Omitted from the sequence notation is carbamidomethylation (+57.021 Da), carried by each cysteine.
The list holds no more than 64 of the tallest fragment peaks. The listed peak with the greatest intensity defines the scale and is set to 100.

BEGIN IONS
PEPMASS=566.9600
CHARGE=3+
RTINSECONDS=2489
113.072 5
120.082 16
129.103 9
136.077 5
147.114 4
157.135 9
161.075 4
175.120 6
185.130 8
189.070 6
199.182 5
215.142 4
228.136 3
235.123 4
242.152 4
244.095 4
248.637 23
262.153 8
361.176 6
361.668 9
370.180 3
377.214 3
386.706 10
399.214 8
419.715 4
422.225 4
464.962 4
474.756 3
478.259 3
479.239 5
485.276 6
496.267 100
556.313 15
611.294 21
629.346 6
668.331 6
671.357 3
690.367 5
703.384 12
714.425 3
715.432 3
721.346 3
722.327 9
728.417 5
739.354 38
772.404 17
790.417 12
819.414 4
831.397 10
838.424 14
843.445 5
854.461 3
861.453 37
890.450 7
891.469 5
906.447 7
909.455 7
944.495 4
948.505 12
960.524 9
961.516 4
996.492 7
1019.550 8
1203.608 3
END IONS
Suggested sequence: KGALDAFSAVQDPHSR (confidence 99%)
Mods: none
Chemical formula: C73H115N23O24
Explained intensity: 76%
Bond coverage: 11 of 15
From protein: Neutrophil cytosol factor 2 (NCF2, P19878)
Protein's organism: Homo sapiens
Neutral mass: 1697.858 Da
Marked peaks: 120.082 is imm. F, 157.135 is AL-CO internal, 175.120 is y1, 185.130 is AL internal, 228.136 is VQ internal, 235.123 is PH internal, 242.152 is GAL internal, 244.095 is QD internal, 248.637 is y4 2+, 262.153 is y2, 361.176 is y6-H2O 2+, 361.668 is y6-NH3 2+, 370.180 is y6 2+, 386.706 is b8-H2O 2+, 399.214 is y3, 419.715 is y7 2+, 422.225 is b9-H2O 2+, 478.259 is y4-H2O, 479.239 is y4-NH3, 485.276 is b5, 496.267 is y4, 556.313 is b6, 611.294 is y5, 703.384 is b7, 721.346 is y6-H2O, 722.327 is y6-NH3, 739.354 is y6, 772.404 is b8-H2O, 790.417 is b8, 838.424 is y7, 843.445 is b9-H2O, 861.453 is b9, 909.455 is y8, 960.524 is b10, 996.492 is y9, 1203.608 is b12

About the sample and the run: The material is from Homo sapiens. The data were collected using HCD fragmentation.